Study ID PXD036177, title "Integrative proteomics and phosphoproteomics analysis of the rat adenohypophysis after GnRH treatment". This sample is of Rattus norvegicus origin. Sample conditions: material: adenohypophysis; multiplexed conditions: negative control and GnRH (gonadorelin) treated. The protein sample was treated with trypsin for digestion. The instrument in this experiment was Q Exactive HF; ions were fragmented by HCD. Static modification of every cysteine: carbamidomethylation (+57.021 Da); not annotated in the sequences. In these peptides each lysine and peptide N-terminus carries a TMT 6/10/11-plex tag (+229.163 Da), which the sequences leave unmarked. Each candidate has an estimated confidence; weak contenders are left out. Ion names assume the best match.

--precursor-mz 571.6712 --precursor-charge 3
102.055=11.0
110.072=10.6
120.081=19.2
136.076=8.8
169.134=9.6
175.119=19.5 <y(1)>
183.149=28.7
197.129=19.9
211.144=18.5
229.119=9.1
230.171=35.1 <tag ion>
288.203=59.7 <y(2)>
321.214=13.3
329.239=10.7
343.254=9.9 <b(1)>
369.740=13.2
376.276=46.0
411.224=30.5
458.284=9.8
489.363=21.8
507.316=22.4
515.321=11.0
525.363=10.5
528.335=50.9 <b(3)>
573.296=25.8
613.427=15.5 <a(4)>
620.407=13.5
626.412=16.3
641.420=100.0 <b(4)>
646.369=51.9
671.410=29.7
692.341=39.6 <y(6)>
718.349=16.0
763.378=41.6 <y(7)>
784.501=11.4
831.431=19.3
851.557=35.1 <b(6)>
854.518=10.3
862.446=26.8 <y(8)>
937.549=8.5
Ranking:
1. LQGLPIVAGTMDIR (secure)
Molecular formula: C73[13C]4H134N19[15N]O21S
Error: +3.5 ppm
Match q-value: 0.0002
From protein: RNA-binding protein 12 (Rbm12, A0A9K3Y8G9)
Location: 7-20
Observed mass: 1711.992 Da